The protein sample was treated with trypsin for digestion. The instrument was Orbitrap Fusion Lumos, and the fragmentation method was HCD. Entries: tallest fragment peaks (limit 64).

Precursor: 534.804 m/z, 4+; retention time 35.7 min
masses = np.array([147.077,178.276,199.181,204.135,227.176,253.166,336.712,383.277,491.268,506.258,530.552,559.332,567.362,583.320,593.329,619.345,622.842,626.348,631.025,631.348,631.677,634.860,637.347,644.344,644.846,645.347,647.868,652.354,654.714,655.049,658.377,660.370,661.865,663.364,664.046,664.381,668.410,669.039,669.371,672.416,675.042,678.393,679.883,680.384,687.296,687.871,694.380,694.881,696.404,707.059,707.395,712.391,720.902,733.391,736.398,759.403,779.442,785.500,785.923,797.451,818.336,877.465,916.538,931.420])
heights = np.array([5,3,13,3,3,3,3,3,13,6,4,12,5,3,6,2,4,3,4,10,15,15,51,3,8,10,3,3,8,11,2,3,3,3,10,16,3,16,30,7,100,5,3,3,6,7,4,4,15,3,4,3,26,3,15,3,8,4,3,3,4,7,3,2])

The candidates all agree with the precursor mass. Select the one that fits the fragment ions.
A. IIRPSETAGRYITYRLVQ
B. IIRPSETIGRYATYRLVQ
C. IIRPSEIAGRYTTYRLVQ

Answer: A
Matched ions (b and y): 17 for A, 15 for B and 14 for C.

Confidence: high
Peak assignments: 675.042 -> y17^3, 637.347 -> y16^3, 720.902 -> y12^2, 664.381 -> b17^3 M+1, 696.404 -> b6, 634.860 -> y10^2, 199.181 -> a2, 664.046 -> b17^3, 779.442 -> y6, 877.465 -> y15^2, 593.329 -> b15^3, 147.077 -> y1, 567.362 -> b5, 678.393 -> y5, 631.025 -> b16^3, 622.842 -> b11^2, 530.552 -> precursor-NH3^4, 626.348 -> y10-NH3^2, 227.176 -> b2, 383.277 -> b3, 797.451 -> b7, 661.865 -> y11-NH3^2, 712.391 -> y12-NH3^2, 668.410 -> a6